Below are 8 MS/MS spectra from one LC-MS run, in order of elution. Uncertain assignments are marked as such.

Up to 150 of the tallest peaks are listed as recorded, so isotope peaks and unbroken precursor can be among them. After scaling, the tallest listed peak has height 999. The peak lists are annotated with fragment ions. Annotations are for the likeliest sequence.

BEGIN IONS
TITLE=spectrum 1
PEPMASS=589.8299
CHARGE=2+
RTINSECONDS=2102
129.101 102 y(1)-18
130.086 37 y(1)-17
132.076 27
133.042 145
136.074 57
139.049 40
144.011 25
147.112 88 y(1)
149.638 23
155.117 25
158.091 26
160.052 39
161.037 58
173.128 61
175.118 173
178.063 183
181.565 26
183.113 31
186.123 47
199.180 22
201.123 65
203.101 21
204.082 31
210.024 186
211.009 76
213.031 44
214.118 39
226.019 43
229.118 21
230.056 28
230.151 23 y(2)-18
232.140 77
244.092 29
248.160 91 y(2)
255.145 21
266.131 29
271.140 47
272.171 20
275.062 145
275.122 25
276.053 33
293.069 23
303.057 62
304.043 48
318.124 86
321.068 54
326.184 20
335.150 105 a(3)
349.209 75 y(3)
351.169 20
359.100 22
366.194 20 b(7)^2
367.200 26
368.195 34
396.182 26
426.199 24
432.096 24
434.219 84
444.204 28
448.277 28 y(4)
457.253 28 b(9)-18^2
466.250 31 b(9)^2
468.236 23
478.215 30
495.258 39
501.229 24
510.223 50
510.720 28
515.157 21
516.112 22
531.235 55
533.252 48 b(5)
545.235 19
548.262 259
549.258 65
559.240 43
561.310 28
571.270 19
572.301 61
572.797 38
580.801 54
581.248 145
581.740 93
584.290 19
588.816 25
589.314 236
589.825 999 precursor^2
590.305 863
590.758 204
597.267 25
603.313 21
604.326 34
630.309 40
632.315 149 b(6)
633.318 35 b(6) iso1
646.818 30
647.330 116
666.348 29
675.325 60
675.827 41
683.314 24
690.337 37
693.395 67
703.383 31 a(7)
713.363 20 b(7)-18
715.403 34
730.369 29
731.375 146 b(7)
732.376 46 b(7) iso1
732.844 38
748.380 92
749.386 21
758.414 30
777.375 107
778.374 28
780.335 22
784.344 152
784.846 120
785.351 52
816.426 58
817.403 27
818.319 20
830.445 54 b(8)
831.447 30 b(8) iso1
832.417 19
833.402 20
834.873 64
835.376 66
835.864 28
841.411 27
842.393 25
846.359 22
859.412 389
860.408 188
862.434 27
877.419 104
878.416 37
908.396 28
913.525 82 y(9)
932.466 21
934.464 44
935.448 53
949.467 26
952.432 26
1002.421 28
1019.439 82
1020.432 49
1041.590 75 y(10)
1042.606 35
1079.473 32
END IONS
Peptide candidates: {"HQD(-h2o)GLVVVTTK": 0.85, "anything else": 0.15}

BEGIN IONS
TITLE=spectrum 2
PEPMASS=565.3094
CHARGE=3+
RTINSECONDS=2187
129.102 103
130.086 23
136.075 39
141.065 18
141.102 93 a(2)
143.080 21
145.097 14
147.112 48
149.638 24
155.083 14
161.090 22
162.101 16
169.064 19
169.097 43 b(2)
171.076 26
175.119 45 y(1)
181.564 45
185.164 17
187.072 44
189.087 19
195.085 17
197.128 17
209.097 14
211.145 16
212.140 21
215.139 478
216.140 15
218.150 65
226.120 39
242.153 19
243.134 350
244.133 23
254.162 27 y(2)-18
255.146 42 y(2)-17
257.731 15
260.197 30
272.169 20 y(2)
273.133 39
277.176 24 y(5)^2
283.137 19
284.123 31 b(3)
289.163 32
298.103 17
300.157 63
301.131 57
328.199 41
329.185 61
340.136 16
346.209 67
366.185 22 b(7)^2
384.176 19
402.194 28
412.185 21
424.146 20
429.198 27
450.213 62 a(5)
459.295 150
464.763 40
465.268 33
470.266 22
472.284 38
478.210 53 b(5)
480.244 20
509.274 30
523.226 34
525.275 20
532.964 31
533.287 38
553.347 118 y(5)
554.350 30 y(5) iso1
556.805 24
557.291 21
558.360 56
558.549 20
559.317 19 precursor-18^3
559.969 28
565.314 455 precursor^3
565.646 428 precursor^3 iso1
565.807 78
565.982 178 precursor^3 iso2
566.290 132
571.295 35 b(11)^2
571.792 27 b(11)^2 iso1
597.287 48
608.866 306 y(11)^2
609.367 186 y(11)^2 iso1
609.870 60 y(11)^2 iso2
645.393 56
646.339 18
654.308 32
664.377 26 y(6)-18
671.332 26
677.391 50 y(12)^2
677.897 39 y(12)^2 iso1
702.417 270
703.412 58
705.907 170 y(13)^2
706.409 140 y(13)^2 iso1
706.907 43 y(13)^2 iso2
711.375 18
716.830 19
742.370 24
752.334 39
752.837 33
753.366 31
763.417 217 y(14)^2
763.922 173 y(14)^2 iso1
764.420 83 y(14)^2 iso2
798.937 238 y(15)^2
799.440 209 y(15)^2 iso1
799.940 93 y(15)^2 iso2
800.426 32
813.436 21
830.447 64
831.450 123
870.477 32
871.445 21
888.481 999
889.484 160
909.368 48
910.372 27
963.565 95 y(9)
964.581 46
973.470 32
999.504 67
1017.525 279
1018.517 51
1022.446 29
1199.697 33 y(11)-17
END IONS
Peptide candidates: {"PADGHPRPLAEPLAPR": 0.99}

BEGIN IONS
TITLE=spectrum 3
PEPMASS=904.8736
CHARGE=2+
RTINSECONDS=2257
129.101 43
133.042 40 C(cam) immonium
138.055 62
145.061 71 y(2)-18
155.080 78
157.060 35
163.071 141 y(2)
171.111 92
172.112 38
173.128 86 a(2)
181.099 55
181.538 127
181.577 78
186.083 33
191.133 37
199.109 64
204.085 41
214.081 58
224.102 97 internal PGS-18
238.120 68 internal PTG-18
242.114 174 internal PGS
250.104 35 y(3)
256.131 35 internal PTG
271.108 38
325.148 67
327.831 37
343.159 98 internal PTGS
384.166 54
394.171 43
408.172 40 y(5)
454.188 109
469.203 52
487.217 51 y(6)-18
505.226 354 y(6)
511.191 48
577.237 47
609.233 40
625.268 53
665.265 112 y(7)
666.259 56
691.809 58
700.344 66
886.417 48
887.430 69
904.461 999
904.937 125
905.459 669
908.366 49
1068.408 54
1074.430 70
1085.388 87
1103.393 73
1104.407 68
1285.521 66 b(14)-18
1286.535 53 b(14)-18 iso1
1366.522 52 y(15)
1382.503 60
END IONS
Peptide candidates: {"SLPGSPDGNGSSSC(cam)PTGSSG as its M+1 isotope": 0.90}

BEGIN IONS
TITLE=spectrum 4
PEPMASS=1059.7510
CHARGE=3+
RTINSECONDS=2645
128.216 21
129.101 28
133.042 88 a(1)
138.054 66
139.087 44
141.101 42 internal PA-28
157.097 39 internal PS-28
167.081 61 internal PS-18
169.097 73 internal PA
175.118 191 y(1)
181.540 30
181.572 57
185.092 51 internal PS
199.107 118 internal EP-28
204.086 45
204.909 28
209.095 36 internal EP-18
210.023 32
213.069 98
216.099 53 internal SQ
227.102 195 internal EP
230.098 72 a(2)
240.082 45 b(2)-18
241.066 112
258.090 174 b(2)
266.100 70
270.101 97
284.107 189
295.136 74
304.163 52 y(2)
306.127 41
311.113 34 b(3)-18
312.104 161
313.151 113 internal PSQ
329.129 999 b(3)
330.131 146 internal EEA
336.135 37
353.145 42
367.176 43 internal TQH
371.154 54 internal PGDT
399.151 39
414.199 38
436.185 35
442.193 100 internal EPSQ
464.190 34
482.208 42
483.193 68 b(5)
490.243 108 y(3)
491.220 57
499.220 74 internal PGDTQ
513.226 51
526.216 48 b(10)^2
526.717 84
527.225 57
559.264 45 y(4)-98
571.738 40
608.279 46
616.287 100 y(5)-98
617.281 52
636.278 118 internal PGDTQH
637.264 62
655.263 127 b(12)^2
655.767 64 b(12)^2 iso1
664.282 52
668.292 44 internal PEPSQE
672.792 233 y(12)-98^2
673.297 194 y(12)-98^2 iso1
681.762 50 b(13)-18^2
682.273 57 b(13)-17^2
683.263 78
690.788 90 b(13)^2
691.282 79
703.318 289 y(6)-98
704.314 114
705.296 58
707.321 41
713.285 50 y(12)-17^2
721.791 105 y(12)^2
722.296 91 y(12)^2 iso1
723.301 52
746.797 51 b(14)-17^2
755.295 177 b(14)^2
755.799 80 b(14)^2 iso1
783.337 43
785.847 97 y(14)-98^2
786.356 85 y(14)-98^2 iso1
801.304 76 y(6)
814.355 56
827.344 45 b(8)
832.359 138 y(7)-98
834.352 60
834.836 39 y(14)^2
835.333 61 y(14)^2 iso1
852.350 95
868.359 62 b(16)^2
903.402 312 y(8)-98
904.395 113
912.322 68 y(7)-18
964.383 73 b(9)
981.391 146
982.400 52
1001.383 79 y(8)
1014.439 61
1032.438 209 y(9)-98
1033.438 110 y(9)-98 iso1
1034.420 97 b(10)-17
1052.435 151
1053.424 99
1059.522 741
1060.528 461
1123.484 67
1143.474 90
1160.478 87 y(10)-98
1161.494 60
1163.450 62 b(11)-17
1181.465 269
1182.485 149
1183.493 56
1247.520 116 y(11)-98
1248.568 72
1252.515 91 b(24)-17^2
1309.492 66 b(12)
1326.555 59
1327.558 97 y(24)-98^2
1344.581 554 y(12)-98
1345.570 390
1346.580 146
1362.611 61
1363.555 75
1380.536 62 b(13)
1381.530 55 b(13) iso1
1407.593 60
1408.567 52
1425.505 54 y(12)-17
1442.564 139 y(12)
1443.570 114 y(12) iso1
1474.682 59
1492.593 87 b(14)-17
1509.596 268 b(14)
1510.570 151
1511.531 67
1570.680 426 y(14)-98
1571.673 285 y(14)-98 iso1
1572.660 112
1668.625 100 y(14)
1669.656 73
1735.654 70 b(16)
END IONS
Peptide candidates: {"C(cam)PAPGDTQHSEEAEPEPSQEAESGS(ph)WER": 0.95}

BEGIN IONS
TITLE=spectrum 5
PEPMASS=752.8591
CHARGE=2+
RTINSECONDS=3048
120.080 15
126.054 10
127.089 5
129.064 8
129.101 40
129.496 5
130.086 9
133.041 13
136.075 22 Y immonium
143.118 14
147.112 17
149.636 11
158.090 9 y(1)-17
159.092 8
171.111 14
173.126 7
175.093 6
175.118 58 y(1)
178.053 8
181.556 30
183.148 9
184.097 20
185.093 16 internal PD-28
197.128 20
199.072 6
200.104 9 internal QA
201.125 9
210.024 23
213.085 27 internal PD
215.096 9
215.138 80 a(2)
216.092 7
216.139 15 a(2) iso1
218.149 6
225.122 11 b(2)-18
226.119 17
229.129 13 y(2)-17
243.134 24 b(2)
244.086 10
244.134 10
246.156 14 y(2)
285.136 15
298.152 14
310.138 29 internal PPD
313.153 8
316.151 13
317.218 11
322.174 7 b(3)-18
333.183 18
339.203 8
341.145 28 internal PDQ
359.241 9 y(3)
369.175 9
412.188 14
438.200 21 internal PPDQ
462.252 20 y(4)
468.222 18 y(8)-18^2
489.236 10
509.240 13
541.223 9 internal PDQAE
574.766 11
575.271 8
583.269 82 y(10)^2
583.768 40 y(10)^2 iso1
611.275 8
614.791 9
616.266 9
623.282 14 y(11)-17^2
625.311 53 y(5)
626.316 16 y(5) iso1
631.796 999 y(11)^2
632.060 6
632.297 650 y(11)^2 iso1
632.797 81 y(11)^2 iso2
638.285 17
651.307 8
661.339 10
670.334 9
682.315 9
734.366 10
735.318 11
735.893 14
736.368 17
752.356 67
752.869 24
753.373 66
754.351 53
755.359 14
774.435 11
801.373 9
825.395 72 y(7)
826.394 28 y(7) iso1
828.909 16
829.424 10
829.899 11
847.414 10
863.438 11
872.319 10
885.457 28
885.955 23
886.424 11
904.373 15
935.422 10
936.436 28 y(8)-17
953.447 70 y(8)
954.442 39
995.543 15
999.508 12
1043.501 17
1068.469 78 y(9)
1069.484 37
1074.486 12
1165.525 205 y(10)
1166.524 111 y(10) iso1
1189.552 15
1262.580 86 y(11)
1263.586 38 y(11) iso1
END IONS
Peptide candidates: {"ELPPDQAEYCIAR": 0.99}

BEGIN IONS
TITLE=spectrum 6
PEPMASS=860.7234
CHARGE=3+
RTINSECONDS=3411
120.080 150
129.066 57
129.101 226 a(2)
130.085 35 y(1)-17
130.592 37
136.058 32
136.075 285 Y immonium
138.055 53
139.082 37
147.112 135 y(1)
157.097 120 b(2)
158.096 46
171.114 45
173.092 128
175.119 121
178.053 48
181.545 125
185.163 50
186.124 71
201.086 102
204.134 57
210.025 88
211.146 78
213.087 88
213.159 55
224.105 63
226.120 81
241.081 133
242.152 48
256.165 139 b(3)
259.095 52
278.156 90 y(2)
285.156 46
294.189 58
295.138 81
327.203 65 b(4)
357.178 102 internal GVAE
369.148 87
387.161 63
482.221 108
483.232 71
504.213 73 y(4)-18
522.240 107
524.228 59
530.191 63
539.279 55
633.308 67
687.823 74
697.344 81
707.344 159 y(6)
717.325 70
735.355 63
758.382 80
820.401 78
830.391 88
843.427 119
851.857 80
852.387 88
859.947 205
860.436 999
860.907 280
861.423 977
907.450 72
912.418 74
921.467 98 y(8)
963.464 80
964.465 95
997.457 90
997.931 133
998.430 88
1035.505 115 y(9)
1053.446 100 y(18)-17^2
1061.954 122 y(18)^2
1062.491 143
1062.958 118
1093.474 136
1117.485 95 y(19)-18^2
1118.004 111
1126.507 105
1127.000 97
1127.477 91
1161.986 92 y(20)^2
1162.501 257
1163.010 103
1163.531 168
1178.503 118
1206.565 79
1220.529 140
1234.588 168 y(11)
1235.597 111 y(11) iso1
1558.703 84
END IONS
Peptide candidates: {"VGVAEEGDYTC(cam)YAQNTLGKDEMK as its M+2 isotope": 0.90}

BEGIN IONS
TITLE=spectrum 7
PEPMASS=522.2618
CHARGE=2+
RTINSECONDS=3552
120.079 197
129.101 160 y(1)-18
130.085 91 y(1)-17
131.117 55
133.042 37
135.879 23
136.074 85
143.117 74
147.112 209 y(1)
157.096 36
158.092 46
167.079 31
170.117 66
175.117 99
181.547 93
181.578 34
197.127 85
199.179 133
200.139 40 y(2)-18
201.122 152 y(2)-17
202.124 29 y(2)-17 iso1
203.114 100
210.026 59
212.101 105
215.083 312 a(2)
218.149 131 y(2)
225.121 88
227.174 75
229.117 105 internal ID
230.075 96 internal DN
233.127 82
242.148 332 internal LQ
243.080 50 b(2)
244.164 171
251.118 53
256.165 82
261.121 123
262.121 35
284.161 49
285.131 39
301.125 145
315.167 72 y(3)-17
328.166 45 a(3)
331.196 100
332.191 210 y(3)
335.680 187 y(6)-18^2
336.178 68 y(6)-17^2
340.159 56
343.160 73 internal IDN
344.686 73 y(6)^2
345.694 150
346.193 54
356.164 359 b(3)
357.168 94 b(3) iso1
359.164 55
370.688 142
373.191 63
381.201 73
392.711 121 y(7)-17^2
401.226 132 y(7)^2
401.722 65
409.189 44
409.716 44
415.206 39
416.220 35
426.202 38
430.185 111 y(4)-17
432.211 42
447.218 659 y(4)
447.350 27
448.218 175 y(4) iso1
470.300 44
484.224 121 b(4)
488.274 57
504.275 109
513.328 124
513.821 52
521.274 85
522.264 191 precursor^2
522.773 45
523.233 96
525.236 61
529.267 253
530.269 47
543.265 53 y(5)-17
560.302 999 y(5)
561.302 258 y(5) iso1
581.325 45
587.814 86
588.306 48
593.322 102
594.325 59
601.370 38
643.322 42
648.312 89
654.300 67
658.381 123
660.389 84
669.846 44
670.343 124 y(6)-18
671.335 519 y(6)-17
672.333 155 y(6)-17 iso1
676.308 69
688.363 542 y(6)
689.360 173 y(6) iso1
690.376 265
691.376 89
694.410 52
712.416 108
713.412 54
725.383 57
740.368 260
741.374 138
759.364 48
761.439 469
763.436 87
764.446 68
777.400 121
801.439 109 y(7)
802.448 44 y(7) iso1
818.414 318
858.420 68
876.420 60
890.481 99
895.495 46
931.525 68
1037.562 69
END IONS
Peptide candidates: {"C(pyrocam)VLQIDNAK": 0.75, "anything else": 0.25}

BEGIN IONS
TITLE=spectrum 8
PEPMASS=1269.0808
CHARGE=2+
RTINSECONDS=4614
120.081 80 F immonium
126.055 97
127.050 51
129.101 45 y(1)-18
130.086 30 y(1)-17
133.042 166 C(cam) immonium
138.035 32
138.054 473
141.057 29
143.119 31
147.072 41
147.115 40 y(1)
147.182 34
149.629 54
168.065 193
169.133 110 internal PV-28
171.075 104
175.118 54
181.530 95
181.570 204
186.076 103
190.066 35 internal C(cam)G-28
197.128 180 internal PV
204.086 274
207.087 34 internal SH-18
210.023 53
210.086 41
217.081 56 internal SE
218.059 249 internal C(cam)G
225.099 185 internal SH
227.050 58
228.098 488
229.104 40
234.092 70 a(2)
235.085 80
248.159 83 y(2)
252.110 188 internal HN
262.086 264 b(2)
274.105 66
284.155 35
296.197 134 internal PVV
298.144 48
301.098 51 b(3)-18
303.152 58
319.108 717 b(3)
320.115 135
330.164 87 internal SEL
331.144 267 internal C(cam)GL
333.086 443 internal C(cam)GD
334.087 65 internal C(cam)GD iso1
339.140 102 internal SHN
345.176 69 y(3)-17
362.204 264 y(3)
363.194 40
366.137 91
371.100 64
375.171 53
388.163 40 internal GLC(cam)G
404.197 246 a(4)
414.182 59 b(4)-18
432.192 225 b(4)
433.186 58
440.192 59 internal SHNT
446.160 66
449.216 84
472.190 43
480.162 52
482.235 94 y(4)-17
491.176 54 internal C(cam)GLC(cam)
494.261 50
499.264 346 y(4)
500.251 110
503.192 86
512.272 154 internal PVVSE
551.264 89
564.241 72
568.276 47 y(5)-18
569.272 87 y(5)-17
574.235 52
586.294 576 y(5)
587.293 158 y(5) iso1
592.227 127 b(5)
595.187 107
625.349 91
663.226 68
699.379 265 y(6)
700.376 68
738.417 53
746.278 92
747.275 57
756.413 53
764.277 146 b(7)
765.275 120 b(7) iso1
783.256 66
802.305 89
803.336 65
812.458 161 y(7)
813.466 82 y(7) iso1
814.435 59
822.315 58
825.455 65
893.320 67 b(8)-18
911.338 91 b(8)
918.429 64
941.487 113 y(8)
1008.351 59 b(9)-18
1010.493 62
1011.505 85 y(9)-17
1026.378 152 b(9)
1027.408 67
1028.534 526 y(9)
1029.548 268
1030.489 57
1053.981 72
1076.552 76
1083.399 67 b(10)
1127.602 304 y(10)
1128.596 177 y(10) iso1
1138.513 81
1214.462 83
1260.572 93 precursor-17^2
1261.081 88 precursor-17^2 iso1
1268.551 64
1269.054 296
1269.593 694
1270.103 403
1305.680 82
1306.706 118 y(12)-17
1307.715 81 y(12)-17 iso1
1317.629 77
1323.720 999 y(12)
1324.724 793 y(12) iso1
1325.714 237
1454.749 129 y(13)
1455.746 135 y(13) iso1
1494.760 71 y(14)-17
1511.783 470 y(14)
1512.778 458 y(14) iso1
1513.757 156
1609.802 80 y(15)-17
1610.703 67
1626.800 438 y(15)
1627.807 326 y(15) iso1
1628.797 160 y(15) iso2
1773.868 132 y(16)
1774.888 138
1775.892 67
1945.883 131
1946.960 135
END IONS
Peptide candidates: {"TC(cam)GLC(cam)GDFN(deam)GMPVVSELLSHNTK": 0.99}

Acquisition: The biological material was derived from Homo sapiens. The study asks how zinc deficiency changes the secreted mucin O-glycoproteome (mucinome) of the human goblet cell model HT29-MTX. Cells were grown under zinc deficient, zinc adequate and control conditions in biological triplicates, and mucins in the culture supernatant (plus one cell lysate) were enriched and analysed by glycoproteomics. Enzyme: trypsin. Instrument and fragmentation method: Orbitrap Eclipse, HCD.